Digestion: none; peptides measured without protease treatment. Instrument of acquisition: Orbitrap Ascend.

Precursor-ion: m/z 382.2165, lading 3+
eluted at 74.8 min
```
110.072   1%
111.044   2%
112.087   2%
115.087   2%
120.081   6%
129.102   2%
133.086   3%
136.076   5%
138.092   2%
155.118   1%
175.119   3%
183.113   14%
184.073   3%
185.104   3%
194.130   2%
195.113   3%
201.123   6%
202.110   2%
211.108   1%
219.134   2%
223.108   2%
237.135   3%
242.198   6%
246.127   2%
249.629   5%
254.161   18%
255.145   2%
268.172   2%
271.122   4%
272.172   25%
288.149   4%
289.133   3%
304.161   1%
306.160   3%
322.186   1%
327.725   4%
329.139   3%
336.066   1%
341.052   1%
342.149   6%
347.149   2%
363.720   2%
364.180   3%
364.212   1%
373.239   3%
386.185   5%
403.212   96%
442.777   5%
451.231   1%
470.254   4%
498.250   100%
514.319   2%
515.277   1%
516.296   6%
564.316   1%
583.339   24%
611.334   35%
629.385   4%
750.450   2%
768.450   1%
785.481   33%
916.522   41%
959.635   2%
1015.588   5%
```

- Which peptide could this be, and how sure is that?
  EVMRILPRM (99%)

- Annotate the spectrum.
  y2 = 306.16, y3 = 403.21, y3^2 = 202.11, y4 = 516.30, y5 = 629.39, y6 = 785.48, y7 = 916.52, y8 = 1015.59, y2-H2O = 288.15, y2-NH3 = 289.13, y3-NH3 = 386.19, y6-NH3 = 768.45, b2-H2O = 211.11, b3-H2O = 342.15, b4-H2O = 498.25, b4-H2O^2 = 249.63, b5-H2O = 611.33, a2 = 201.12, internal PR = 254.16, internal MRIL = 514.32, imm(R-NH3) = 112.09